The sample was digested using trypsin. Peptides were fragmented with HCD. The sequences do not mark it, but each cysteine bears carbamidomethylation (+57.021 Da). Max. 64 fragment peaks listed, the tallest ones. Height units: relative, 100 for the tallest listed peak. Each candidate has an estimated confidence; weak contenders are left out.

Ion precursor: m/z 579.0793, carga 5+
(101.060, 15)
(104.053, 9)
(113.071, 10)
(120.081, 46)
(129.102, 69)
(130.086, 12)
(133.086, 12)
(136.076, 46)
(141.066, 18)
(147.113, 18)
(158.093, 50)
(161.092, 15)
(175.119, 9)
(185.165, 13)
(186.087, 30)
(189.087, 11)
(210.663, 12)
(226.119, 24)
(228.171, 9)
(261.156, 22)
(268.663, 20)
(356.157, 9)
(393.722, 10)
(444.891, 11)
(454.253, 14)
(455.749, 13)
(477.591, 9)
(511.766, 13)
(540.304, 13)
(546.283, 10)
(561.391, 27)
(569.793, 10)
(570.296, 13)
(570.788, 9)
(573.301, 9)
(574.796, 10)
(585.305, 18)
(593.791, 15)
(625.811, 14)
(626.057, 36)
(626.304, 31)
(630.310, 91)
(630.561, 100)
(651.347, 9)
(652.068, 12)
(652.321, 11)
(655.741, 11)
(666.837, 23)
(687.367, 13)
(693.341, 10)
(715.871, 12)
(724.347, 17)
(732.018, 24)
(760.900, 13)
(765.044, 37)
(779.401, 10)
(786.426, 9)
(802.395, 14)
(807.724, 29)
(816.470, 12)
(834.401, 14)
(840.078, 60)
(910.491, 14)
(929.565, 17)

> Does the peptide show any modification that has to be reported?
The answer is no.

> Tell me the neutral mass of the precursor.
2890.360 Da, from (m/z − 1.00728) × 5.

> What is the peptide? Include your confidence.
1. NATSPQVQRPSFMDYFDKQDFKNK [0.99]

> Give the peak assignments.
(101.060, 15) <?>
(104.053, 9) <imm M>
(113.071, 10) <?>
(120.081, 46) <imm F>
(129.102, 69) <y1-18>
(130.086, 12) <y1-17>
(133.086, 12) <?>
(136.076, 46) <imm Y>
(141.066, 18) <?>
(147.113, 18) <y1>
(158.093, 50) <a2>
(161.092, 15) <int. TS-28>
(175.119, 9) <?>
(185.165, 13) <?>
(186.087, 30) <b2>
(189.087, 11) <int. TS>
(210.663, 12) <?>
(226.119, 24) <int. PQ>
(228.171, 9) <?>
(261.156, 22) <y2>
(268.663, 20) <y4^2>
(356.157, 9) <b4-18>
(393.722, 10) <?>
(444.891, 11) <y10^3>
(454.253, 14) <y7^2>
(455.749, 13) <?>
(477.591, 9) <?>
(511.766, 13) <y8^2>
(540.304, 13) <?>
(546.283, 10) <?>
(561.391, 27) <?>
(569.793, 10) <?>
(570.296, 13) <?>
(570.788, 9) <?>
(573.301, 9) <?>
(574.796, 10) <b11-18^2>
(585.305, 18) <y9^2>
(593.791, 15) <?>
(625.811, 14) <?>
(626.057, 36) <?>
(626.304, 31) <?>
(630.310, 91) <?>
(630.561, 100) <?>
(651.347, 9) <y5>
(652.068, 12) <?>
(652.321, 11) <?>
(655.741, 11) <?>
(666.837, 23) <y10^2>
(687.367, 13) <?>
(693.341, 10) <?>
(715.871, 12) <?>
(724.347, 17) <y11^2>
(732.018, 24) <y17^3>
(760.900, 13) <?>
(765.044, 37) <y18^3>
(779.401, 10) <y6>
(786.426, 9) <?>
(802.395, 14) <?>
(807.724, 29) <y19^3>
(816.470, 12) <?>
(834.401, 14) <?>
(840.078, 60) <y20^3>
(910.491, 14) <?>
(929.565, 17) <?>

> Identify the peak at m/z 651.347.
m/z 651.347 is due to y5, that is, the last 5 residues (DFKNK), charge 1+.